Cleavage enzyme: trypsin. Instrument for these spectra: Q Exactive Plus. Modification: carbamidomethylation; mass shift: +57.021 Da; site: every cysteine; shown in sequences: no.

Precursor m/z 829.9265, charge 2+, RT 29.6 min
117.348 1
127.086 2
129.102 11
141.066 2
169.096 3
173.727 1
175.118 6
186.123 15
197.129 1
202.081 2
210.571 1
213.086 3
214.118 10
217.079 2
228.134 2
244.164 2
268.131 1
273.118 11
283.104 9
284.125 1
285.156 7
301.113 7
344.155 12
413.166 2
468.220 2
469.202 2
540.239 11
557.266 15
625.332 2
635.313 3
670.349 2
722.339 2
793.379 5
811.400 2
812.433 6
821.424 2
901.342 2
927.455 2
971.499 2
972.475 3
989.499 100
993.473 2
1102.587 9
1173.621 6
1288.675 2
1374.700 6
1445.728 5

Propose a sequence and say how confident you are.
NVASNAIPVASTSANSR
Confidence in the match: very high

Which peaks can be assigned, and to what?
989.499 y10; 557.266 b6; 186.123 a2; 344.155 internal-ASNA; 273.118 internal-ASN; 540.239 b6-NH3; 214.118 b2; 1102.587 y11; 285.156 b3; 175.118 y1; 1173.621 y12; 1374.700 y14; 1445.728 y15; 793.379 y8; 972.475 y10-NH3; 635.313 y6; 722.339 y7; 469.202 b5-NH3; 202.081 internal-SN; 971.499 y10-H2O; 670.349 b7; 468.220 b5-H2O; 197.129 internal-PV; 268.131 b3-NH3